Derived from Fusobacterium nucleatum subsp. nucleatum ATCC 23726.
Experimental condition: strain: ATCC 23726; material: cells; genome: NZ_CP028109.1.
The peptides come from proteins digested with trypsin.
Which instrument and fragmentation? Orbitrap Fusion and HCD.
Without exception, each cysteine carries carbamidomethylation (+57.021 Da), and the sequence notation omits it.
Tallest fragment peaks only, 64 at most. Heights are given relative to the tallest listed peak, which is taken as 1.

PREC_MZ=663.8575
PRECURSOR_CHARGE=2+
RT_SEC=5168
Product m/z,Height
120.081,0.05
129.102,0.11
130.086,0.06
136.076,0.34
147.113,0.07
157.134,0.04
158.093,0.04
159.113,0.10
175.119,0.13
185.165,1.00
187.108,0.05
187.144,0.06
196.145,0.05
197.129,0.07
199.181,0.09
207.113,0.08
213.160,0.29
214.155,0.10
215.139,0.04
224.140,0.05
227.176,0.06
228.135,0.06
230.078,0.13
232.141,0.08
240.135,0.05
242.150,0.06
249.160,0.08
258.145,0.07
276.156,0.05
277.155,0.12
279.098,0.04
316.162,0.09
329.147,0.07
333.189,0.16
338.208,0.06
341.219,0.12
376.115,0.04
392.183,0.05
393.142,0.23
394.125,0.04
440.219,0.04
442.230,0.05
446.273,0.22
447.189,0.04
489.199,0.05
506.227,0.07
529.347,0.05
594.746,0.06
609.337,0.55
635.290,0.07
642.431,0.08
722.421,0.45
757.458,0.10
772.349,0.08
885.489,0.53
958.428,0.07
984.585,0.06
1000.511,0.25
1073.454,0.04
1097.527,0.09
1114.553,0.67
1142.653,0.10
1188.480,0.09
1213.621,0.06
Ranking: {"LVNDYLYITGR": "99%"}
PTMs: none
Chemical formula: C61H95N15O18
Calculated mass: 1325.6980 Da
Precursor mass error: +1.9 ppm
Bond coverage: 10 of 10
From protein: Putative acyl carrier protein (HMPREF0397_0910, D5RCH5)
Position in protein: 395-405
Measured neutral mass: 1325.700 Da
Residues the ladder does not order: none
Peak labels: 185.165 is a2+ | 1114.553 is y9+ | 609.337 is y5+ | 885.489 is y7+ | 722.421 is y6+ | 136.076 is immonium Y | 213.160 is b2+ | 1000.511 is y8+ | 393.142 is internal NDY | 446.273 is y4+ | 333.189 is y3+ | 230.078 is internal ND | 175.119 is y1+ | 277.155 is internal YL | 316.162 is y3-NH3+ | 1097.527 is y9-NH3+ | 249.160 is internal YL-CO | 232.141 is y2+ | 197.129 is internal IT-H2O | 329.147 is internal VND | 506.227 is internal NDYL | 187.144 is internal IT-CO | 1213.621 is y10+ | 392.183 is internal DYL | 442.230 is b4+ | 215.139 is internal IT | 158.093 is y1-NH3+ | 279.098 is internal DY | 440.219 is internal YLY